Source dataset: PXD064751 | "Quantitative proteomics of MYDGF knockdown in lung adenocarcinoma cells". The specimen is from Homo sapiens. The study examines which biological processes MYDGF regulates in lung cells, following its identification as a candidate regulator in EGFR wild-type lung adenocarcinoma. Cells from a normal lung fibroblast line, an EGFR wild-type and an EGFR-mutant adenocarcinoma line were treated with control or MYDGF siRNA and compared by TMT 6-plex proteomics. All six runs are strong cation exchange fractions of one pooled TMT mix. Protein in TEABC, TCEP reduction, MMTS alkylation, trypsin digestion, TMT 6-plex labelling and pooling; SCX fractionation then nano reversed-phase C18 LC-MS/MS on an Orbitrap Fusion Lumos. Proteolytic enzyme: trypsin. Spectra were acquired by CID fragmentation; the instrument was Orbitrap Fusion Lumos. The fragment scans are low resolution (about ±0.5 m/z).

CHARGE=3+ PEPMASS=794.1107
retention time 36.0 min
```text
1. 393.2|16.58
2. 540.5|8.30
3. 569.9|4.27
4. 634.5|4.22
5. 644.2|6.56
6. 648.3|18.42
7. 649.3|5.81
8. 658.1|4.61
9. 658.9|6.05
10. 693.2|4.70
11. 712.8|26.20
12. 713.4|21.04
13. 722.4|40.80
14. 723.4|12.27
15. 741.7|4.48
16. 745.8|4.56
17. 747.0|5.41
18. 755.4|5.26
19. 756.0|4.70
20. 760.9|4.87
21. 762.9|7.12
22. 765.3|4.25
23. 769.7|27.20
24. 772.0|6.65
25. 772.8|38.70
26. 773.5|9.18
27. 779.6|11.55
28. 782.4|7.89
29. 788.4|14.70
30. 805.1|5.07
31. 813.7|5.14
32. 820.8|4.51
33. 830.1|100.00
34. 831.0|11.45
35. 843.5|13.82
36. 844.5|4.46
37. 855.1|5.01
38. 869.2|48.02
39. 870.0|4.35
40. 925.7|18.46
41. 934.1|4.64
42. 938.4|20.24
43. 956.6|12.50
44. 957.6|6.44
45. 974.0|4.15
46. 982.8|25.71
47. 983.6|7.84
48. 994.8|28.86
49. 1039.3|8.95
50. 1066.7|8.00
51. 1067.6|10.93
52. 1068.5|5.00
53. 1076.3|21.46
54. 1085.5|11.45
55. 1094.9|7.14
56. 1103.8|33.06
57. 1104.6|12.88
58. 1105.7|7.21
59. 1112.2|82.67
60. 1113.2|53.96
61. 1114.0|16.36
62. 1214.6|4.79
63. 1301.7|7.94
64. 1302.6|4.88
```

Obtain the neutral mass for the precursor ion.
Neutral mass = 3 × (m/z − 1.00728) = 2379.310 Da.

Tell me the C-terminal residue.
R, that is, arginine.

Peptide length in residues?
Residue count: 16.

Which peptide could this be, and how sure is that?
1. [+229.1629]-YITDK[+229.1629]SEEIAQINLER: very high, 99%

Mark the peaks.
843.5 is y7 | 956.6 is y8 | 1085.5 is y9 | 1214.6 is y10 | 1301.7 is y11 | 830.1 is y12 2+ | 938.4 is y14 2+ | 994.8 is y15 2+ | 393.2 is b1 | 722.4 is b4 | 540.5 is b5 2+ | 648.3 is b7 2+ | 712.8 is b8 2+ | 769.7 is b9 2+ | 805.1 is b10 2+ | 869.2 is b11 2+ | 925.7 is b12 2+ | 982.8 is b13 2+ | 1039.3 is b14 2+ | 1103.8 is b15 2+ | 755.4 is y6-NH3 | 1067.6 is y9-H2O | 788.4 is prec-H2O 3+ | 723.4 is b4 iso1 | 844.5 is y7 iso1 | 957.6 is y8 iso1 | 1302.6 is y11 iso1

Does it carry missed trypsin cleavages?
1 (after K5).

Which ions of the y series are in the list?
y7, y8, y9, y10, y11, y12, y14 and y15.

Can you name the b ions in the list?
b1, b4, b5, b7, b8, b9, b10, b11, b12, b13, b14 and b15.